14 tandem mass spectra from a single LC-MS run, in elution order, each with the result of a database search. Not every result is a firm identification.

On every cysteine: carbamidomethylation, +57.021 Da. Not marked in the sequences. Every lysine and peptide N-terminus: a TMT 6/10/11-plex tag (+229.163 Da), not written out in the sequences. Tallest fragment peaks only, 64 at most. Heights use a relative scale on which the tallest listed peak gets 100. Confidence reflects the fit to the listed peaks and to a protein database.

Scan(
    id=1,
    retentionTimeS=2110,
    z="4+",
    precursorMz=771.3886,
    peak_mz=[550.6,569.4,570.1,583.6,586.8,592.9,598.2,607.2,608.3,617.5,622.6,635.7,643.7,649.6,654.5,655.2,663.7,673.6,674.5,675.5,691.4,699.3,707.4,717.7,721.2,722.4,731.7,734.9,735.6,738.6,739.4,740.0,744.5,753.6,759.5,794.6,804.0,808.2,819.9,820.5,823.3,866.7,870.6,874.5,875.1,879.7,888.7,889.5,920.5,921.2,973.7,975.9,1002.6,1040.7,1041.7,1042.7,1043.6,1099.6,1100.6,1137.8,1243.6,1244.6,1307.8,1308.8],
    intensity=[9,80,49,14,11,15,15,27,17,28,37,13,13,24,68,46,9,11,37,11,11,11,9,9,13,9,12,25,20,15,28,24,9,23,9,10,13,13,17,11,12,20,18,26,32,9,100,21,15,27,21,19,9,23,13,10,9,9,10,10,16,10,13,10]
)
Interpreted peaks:
* 617.5 = y4
* 674.5 = y5
* 870.6 = y7
* 1040.7 = y9
* 1137.8 = y10
* 569.4 = y10++
* 1307.8 = y12
* 654.5 = y12++
* 808.2 = y15++
* 920.5 = y18++
* 744.5 = b5
* 1002.6 = b8
* 1243.6 = b11
* 622.6 = b11++
* 734.9 = b14++
* 819.9 = b16++
* 888.7 = b17++
* 973.7 = b19++
* 675.5 = y5 13C
* 1041.7 = y9 13C
* 1244.6 = b11 13C
* 1308.8 = y12 13C
Match: GDRGENGSP(+15.99)GAPGAP(+15.99)GHP(+15.99)GPP(+15.99)GPVGPSGK (0.60); alternatively other (0.40)

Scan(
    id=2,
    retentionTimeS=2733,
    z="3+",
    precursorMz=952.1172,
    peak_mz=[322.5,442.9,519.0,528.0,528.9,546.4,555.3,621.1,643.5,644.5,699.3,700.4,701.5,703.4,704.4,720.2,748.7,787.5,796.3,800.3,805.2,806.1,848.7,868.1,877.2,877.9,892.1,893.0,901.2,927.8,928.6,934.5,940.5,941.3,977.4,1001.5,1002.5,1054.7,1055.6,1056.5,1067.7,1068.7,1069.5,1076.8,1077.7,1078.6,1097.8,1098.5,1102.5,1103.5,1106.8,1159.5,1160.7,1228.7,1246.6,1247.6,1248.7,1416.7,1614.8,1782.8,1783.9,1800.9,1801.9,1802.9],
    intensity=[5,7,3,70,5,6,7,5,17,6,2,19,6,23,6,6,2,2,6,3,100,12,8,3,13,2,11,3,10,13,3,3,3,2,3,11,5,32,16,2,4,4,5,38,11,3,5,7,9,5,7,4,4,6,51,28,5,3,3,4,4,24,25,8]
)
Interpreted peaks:
* 546.4 = y3
* 643.5 = y4
* 322.5 = y4++
* 700.4 = y5
* 787.5 = y6
* 442.9 = y7++
* 1054.7 = y9
* 528.0 = y9++
* 621.1 = y11++
* 720.2 = y13++
* 805.2 = y15++
* 848.7 = y16++
* 877.2 = y17++
* 927.8 = y18++
* 1076.8 = y21++
* 703.4 = b5
* 1001.5 = b8
* 1102.5 = b9
* 1159.5 = b10
* 1246.6 = b11
* 1416.7 = b13
* 1614.8 = b15
* 1800.9 = b17
* 901.2 = b17++
* 868.1 = y17-H2O++
* 1067.7 = y21-H2O++
* 1160.7 = y23-H2O++
* 1228.7 = b11-H2O
* 1782.8 = b17-H2O
* 892.1 = b17-H2O++
* 644.5 = y4 13C
* 701.5 = y5 13C
* 704.4 = b5 13C
* 1002.5 = b8 13C
* 1055.6 = y9 13C
* 1103.5 = b9 13C
* 1247.6 = b11 13C
* 1783.9 = b17-H2O 13C
* 1801.9 = b17 13C
Match: GDDGEP(+15.99)GQTGSP(+15.99)GPTGEP(+15.99)GPSGPP(+15.99)GK (0.65); alternatively other (0.35)

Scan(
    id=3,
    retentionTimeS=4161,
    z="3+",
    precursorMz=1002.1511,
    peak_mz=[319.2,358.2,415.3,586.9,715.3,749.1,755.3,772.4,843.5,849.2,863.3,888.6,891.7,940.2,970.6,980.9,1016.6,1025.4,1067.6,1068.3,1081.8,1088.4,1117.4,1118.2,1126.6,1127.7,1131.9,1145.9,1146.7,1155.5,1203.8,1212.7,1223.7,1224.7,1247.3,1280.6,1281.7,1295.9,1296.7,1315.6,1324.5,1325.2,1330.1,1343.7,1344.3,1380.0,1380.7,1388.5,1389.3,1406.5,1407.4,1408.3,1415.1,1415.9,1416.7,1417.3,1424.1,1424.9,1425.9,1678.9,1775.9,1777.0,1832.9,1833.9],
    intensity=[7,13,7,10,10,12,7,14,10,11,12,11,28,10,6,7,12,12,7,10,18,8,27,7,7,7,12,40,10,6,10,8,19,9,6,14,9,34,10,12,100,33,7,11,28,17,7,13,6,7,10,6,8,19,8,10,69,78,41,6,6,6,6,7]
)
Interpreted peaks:
* 319.2 = y3
* 715.3 = y7
* 772.4 = y8
* 843.5 = y9
* 1126.6 = y12
* 1223.7 = y13
* 1280.6 = y14
* 1678.9 = y18
* 1775.9 = y19
* 888.6 = y19++
* 1832.9 = y20
* 1131.9 = y24++
* 1203.8 = y26++
* 1247.3 = y27++
* 1295.9 = y28++
* 1324.5 = y29++
* 415.3 = b2
* 1016.6 = b9
* 586.9 = b10++
* 863.3 = b16++
* 891.7 = b17++
* 940.2 = b18++
* 1025.4 = b20++
* 1081.8 = b21++
* 1117.4 = b22++
* 1145.9 = b23++
* 1343.7 = b27++
* 1415.9 = b29++
* 1155.5 = b10-NH3
* 1212.7 = b11-NH3
* 358.2 = b1 or y7++
* 1224.7 = y13 13C
* 1281.7 = y14 13C
* 1777.0 = y19 13C
* 1833.9 = y20 13C
Match: QGPSGSSGERGPP(+15.99)GPMGPP(+15.99)GLAGPP(+15.99)GESGR (0.55); alternatively QGPSGSSGERGPPGPM(+15.99)GPP(+15.99)GLAGPP(+15.99)GESGR (0.05); alternatively other (0.40)
Positional isomers that this scan does not fully resolve.

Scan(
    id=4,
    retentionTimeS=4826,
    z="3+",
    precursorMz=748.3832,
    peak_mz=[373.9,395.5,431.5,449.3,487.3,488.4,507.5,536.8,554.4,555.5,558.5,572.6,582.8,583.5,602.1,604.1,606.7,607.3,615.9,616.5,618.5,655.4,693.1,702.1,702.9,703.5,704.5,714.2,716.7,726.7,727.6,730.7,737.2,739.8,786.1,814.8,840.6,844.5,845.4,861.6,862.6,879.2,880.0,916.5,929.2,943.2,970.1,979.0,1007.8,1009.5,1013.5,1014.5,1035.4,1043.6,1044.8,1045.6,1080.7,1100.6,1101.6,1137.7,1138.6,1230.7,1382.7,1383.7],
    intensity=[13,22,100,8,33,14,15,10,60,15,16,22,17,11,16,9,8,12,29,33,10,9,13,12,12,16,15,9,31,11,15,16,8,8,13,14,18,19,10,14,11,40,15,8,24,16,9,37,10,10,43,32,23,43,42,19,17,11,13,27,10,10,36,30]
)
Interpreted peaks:
* 487.3 = y4
* 916.5 = y9
* 1013.5 = y10
* 507.5 = y10++
* 1100.6 = y11
* 1382.7 = y14
* 373.9 = b4++
* 861.6 = b5
* 431.5 = b5++
* 536.8 = b7++
* 572.6 = b8++
* 1230.7 = b9
* 615.9 = b9++
* 693.1 = b11++
* 786.1 = b13++
* 814.8 = b14++
* 879.2 = b15++
* 943.2 = b16++
* 1035.4 = b18++
* 844.5 = b5-NH3
* 449.3 = a2
* 655.4 = b10-H2O++ or y6-H2O
* 979.0 = y18++ or b17++
* 488.4 = y4 13C
* 845.4 = b5-NH3 13C
* 1014.5 = y10 13C
* 1383.7 = y14 13C
Match: GW(+3.99)LRDPNASPGDAGEQAIR (0.85); alternatively other (0.15)

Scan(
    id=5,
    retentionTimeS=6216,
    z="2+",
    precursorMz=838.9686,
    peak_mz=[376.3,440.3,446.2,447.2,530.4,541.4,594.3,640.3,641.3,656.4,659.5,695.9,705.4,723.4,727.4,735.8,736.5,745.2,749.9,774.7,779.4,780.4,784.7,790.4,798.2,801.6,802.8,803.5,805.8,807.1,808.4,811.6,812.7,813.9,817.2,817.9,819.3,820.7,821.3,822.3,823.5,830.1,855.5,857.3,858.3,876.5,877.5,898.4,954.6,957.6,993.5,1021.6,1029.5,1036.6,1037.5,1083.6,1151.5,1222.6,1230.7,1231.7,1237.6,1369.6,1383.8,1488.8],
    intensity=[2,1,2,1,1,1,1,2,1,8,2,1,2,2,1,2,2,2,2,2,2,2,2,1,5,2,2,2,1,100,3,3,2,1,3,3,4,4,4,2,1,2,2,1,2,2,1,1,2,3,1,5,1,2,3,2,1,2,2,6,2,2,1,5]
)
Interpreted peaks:
* 1021.6 = y7
* 656.4 = b4
* 954.6 = b7
* 1083.6 = b8
* 830.1 = parent-H2O++
Match: PLTDAQVEAM(+15.99)K (0.90)

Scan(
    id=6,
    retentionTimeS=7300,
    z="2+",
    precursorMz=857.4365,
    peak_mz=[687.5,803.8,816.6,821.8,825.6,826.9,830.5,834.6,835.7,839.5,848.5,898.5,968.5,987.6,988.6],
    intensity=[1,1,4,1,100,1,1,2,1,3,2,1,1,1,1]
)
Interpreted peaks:
* 816.6 = b5
* 848.5 = parent-H2O++
Match: QQ(+0.98)SLETAM(+15.99)SFVAR (0.45); alternatively Q(+0.98)QSLETAM(+15.99)SFVAR (0.30); alternatively other (0.25)
Positional isomers that this scan does not fully resolve.

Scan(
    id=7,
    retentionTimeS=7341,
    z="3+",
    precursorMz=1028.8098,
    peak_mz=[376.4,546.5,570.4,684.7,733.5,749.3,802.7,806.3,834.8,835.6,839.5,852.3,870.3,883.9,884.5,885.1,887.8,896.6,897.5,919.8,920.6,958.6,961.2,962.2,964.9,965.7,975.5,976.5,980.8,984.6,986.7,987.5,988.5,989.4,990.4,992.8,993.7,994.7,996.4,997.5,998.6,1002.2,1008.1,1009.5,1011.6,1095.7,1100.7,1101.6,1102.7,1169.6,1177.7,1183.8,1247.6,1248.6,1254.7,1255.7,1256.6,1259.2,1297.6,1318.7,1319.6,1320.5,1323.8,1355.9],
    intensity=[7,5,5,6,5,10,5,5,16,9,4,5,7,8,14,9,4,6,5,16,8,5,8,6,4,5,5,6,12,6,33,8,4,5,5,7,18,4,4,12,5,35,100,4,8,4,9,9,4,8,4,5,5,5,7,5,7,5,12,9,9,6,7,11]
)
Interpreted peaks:
* 376.4 = y1
* 733.5 = y4
* 896.6 = y5
* 1247.6 = y8
* 1318.7 = y9
* 997.5 = y16++
* 839.5 = b5
* 976.5 = b6
* 834.8 = b13++
* 883.9 = b14++
* 1297.6 = b21++
* 958.6 = b6-H2O
* 749.3 = b10++ or y18+++
* 919.8 = b15++ or y22+++
Match: VTYM(+15.99)VHDFEEGGGVAMGM(+31.99)YNQDK (0.65); alternatively VTYM(+15.99)VHDFEEGGGVAM(+31.99)GMYNQDK (0.25)
Positional isomers that this scan does not fully resolve.

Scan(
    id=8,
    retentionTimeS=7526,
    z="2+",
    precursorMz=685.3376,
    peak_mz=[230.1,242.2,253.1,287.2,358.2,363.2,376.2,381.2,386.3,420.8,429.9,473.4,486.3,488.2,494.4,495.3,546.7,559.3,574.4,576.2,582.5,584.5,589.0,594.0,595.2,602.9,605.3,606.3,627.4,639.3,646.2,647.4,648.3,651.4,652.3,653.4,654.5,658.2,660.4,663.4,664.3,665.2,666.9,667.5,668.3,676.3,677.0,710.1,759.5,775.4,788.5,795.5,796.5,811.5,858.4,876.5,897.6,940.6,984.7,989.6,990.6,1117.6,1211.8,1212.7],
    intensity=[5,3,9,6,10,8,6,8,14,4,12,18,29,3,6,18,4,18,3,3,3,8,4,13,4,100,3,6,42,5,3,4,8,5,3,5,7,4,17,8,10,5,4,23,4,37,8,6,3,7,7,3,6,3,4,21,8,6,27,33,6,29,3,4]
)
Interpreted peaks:
* 253.1 = y2
* 381.2 = y3
* 494.4 = y4
* 595.2 = y5
* 811.5 = y7
* 488.2 = b2
* 559.3 = b3
* 775.4 = b5
* 876.5 = b6
* 989.6 = b7
* 1117.6 = b8
* 363.2 = y3-H2O
* 664.3 = y6-H2O
* 858.4 = b6-H2O
* 660.4 = a4
* 676.3 = parent-H2O++
* 665.2 = y6-H2O 13C
* 990.6 = b7 13C
Match: EEAESTLQSF (0.99)

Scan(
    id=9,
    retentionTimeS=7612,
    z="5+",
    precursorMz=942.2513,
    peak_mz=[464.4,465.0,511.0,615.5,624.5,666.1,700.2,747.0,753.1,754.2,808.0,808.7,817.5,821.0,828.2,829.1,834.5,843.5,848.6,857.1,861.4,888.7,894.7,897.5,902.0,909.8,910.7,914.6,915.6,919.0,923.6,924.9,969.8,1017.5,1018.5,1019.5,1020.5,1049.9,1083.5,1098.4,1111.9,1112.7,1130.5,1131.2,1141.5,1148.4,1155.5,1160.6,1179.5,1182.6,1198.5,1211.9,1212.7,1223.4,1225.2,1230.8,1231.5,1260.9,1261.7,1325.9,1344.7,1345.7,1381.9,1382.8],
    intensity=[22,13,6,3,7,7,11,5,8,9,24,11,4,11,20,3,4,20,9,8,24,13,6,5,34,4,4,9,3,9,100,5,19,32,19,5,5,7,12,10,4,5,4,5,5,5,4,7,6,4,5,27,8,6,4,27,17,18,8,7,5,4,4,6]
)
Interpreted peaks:
* 464.4 = y4++
* 843.5 = y10++
* 817.5 = b5
* 888.7 = b6
* 1017.5 = b7
* 1130.5 = b8
* 910.7 = y4-NH3
* 1083.5 = b20-H2O++
* 1018.5 = b7 13C
Match: EEISEAEP(+15.99)GGGSSGDGRPPEESTQEMMEEEEEIPKPK with an M+2 precursor (0.70); alternatively EEISEAEPGGGSSGDGRPP(+15.99)EESTQEMMEEEEEIPKPK with an M+2 precursor (0.05); alternatively other (0.25)
Positional isomers that this scan does not fully resolve.

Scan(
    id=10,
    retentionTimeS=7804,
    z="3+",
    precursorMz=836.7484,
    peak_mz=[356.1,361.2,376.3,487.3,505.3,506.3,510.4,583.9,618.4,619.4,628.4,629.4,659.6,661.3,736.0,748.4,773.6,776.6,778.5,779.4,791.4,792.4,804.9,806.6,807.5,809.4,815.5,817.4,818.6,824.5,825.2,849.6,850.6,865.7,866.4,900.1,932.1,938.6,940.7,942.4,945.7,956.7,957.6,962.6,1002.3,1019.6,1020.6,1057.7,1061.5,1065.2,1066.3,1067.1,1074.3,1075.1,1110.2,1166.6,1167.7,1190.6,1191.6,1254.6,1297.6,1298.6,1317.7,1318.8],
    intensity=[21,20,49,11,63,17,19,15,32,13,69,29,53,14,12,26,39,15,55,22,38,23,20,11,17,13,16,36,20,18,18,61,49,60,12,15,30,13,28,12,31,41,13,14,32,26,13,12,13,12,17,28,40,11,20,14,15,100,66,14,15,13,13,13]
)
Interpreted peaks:
* 376.3 = y1
* 505.3 = y2
* 618.4 = y3
* 778.5 = y4
* 849.6 = y5
* 962.6 = y6
* 1317.7 = y9
* 659.6 = y9++
* 661.3 = b5
* 748.4 = b6
* 1061.5 = b9
* 1190.6 = b10
* 773.6 = b13++
* 865.7 = b15++
* 945.7 = b16++
* 1002.3 = b17++
* 487.3 = y2-H2O
* 817.4 = b7-H2O
* 1057.7 = b18-H2O++
* 506.3 = y2 13C
* 619.4 = y3 13C
* 779.4 = y4 13C
* 818.6 = b7-H2O 13C
* 1191.6 = b10 13C
* 1318.8 = y9 13C
Match: GESSASSPEEPEEIACLEK with an M+1 precursor (0.99)

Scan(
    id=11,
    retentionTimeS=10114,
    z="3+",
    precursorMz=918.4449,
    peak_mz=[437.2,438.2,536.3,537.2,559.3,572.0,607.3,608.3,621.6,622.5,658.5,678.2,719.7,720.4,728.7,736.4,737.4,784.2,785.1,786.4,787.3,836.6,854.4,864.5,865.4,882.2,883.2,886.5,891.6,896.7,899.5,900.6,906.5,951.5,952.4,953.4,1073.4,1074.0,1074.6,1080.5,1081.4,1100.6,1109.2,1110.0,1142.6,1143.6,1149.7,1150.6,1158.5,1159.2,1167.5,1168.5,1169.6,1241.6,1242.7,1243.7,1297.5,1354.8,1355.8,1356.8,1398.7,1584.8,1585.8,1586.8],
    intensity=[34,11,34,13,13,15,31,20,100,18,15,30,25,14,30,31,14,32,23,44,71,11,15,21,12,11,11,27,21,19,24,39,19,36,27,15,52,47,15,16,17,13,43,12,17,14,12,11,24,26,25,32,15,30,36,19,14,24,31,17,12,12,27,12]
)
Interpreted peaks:
* 437.2 = y3
* 536.3 = y4
* 607.3 = y5
* 736.4 = y6
* 864.5 = y7
* 951.5 = y8
* 1080.5 = y9
* 1167.5 = y10
* 559.3 = b3
* 658.5 = b4
* 786.4 = b5
* 899.5 = b6
* 1142.6 = b8
* 572.0 = b8++
* 1241.6 = b9
* 1354.8 = b10
* 728.7 = b11++
* 1584.8 = b12
* 836.6 = b13++
* 1073.4 = b17++
* 719.7 = b11-H2O++
* 438.2 = y3 13C
* 537.2 = y4 13C
* 737.4 = y6 13C
* 865.4 = y7 13C
* 952.4 = y8 13C
* 1143.6 = b8 13C
Match: EAEVQIDQVLTESESQEAVM(+15.99)DR with an M+2 precursor (0.60); alternatively EAEVQIDQVLTESESQ(+0.98)EAVM(+15.99)DR with an M+1 precursor (0.35)
Deamidation and a 13C precursor both add about 1 Da.

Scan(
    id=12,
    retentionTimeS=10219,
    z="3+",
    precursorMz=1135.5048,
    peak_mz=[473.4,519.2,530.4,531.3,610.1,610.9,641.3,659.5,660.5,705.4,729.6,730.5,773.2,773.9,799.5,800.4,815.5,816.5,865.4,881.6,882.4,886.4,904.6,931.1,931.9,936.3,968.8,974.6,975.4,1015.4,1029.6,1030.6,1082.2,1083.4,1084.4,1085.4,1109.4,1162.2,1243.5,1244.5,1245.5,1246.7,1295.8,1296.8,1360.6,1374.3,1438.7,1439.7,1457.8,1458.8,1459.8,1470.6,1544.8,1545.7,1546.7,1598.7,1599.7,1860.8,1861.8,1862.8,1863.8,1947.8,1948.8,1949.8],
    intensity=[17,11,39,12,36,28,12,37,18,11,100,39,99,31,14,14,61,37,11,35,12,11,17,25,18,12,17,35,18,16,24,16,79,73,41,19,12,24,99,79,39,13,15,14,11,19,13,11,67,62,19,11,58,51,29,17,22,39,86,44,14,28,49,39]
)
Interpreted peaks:
* 473.4 = y2
* 530.4 = y3
* 659.5 = y4
* 815.5 = y6
* 1029.6 = y8
* 1360.6 = y11
* 1457.8 = y12
* 729.6 = y12++
* 1544.8 = y13
* 773.2 = y13++
* 968.8 = y16++
* 705.4 = b4
* 865.4 = b5
* 936.3 = b6
* 1243.5 = b8
* 1598.7 = b11
* 1860.8 = b13
* 931.1 = b13++
* 1947.8 = b14
* 974.6 = b14++
* 1295.8 = b20++
* 641.3 = y4-H2O
* 531.3 = y3 13C
* 660.5 = y4 13C
* 816.5 = y6 13C
* 1030.6 = y8 13C
* 1244.5 = b8 13C
* 1458.8 = y12 13C
* 1545.7 = y13 13C
Match: EGECCAFCPEEYVSPN(+0.98)SEDVGVEGPK (0.75); alternatively other (0.25)

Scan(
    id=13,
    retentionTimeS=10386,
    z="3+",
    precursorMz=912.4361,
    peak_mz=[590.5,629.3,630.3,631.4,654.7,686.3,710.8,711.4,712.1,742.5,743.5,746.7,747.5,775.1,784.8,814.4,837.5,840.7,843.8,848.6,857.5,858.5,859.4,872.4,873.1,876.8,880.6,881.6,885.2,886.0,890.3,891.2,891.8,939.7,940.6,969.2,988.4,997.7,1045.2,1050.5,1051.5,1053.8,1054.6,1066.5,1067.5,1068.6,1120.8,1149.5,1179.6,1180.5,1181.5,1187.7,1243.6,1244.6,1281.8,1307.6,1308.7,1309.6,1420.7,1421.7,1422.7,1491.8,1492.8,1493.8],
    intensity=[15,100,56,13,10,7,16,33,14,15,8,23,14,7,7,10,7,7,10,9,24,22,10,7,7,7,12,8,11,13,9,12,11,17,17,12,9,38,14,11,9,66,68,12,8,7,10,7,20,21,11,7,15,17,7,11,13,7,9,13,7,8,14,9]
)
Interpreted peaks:
* 629.3 = y5
* 742.5 = y6
* 857.5 = y7
* 1243.6 = y11
* 837.5 = b5
* 1066.5 = b7
* 1179.6 = b8
* 1307.6 = b9
* 1420.7 = b10
* 1491.8 = b11
* 746.7 = b11++
* 775.1 = b12++
* 939.7 = b15++
* 1053.8 = b17++
* 1054.6 = y9-NH3
* 890.3 = b14++ or y16-H2O++
* 743.5 = y6 13C
* 1067.5 = b7 13C
Match: SEM(+15.99)DETQIQLAGDDVDLPEDLR with an M+1 precursor (0.80); alternatively other (0.20)

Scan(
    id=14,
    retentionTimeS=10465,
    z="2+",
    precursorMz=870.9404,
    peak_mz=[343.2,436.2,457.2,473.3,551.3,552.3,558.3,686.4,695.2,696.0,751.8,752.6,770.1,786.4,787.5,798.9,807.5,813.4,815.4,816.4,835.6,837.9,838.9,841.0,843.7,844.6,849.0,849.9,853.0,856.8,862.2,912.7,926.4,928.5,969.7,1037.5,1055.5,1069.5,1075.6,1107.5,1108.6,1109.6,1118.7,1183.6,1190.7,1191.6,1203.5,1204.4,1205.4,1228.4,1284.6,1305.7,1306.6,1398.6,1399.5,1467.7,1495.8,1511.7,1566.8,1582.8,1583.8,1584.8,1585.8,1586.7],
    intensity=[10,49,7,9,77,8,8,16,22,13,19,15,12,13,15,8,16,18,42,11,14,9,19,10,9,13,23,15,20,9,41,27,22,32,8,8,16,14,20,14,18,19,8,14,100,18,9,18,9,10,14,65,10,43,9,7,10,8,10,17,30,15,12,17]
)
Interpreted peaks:
* 436.2 = y3
* 551.3 = y4
* 813.4 = y6
* 926.4 = y7
* 1055.5 = y8
* 1183.6 = y9
* 1284.6 = y10
* 1398.6 = y11
* 343.2 = b1
* 457.2 = b2
* 558.3 = b3
* 686.4 = b4
* 815.4 = b5
* 928.5 = b6
* 1075.6 = b7
* 1190.7 = b8
* 1305.7 = b9
* 1495.8 = b10
* 1566.8 = b11
* 1037.5 = y8-H2O
* 787.5 = a5
* 1467.7 = a10
* 862.2 = parent-H2O++
* 552.3 = y4 13C
* 816.4 = b5 13C
* 1191.6 = b8 13C
* 1306.6 = b9 13C
* 1399.5 = y11 13C
Match: LNTQEIFDDW(+3.99)AR (0.90)

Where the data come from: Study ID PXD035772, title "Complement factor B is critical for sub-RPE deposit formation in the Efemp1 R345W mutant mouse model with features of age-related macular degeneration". Organism: Mus musculus. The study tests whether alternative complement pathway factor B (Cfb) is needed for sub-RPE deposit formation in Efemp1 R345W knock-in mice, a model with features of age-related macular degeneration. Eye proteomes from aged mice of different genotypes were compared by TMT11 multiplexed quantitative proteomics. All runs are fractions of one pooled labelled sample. Proteins were proteolysed with trypsin. Instrument used: Orbitrap Fusion Lumos. Fragmentation used: CID. Expect fragment mass errors of up to 0.5 m/z.